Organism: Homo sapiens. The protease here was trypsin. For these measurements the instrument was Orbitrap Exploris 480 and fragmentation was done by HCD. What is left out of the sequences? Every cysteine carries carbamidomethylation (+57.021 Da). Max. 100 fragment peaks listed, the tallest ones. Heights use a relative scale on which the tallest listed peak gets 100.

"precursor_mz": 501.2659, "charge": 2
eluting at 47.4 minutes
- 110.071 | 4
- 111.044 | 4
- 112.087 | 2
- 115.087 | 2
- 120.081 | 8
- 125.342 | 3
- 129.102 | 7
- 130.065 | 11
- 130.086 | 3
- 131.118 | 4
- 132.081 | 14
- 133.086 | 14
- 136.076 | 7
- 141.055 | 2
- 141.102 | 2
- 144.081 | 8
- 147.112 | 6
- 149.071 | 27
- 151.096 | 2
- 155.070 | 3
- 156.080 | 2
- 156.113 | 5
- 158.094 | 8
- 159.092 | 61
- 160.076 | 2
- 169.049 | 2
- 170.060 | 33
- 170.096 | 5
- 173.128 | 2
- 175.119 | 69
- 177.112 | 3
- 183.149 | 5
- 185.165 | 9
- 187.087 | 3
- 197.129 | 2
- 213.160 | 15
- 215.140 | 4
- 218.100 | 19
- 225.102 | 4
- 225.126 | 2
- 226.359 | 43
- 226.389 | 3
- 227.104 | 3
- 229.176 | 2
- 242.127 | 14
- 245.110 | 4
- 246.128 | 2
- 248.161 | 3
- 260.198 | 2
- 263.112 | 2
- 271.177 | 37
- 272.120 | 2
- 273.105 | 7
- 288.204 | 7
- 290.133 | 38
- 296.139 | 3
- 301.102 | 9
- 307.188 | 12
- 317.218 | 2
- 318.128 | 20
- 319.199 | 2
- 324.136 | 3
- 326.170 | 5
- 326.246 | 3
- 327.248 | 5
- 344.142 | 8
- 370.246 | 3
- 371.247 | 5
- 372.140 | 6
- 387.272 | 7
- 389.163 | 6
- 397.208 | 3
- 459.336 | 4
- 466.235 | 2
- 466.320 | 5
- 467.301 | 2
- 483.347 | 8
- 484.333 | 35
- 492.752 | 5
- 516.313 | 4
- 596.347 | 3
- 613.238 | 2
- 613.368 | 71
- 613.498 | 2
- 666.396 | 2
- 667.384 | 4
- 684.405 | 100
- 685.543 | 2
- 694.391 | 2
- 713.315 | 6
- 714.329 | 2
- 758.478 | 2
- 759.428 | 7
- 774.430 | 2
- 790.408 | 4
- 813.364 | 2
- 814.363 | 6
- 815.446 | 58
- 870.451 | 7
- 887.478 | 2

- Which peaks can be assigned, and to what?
  y1 = 175.119, y2 = 288.204, y3 = 387.272, y4 = 516.313, y5 = 613.368, y5^2 = 307.188, y6 = 684.405, y7 = 815.446, b2 = 318.128, b3 = 389.163, b6 = 714.329, y1-NH3 = 158.094, y2-NH3 = 271.177, y3-NH3 = 370.246, y5-NH3 = 596.347, y6-H2O = 666.396, y6-NH3 = 667.384, a2 = 290.133, prec-NH3^2 = 492.752, int. VI-CO = 185.165, int. VI = 213.160, int. PE = 227.104, int. PEV = 326.170, int. APEV = 397.208, imm. R-NH3 = 112.087, imm. W = 159.092

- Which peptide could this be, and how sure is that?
  WMAPEVIR [99%]

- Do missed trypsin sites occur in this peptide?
  No missed sites.